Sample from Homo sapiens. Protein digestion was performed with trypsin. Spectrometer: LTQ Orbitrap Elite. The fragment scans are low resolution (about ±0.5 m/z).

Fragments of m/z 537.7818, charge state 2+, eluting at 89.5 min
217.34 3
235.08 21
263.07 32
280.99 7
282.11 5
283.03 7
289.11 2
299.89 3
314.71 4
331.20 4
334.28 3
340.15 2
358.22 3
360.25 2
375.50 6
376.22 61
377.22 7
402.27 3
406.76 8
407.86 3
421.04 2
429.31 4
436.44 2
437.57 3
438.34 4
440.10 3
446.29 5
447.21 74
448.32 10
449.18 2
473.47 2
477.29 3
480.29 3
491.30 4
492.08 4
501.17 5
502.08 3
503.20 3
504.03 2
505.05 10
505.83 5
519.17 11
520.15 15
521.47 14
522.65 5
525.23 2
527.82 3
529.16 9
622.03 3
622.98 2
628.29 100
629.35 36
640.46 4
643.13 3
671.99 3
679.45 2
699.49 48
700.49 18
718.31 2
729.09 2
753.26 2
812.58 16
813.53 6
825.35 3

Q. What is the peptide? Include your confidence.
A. DFLAPLENR
Conf.: very strong, 98%

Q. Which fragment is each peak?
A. 235.08 a2 | 263.07 b2 | 289.11 y2 | 358.22 b3-H2O | 376.22 b3 | 377.22 b3 M+1 | 429.31 b4-H2O | 447.21 b4 | 448.32 b4 M+1 | 628.29 y5 | 629.35 y5 M+1 | 699.49 y6 | 700.49 y6 M+1 | 812.58 y7 | 813.53 y7 M+1

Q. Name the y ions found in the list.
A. y2, y5, y6 and y7.

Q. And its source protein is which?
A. Cortactin-binding protein 2 (CTTNBP2, Q8WZ74), residues 1211 to 1219.

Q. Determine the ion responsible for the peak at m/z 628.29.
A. The peak at m/z 628.29 is assigned to y5, which represents the last 5 residues (PLENR), charge 1+.

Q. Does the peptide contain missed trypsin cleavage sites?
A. There are none.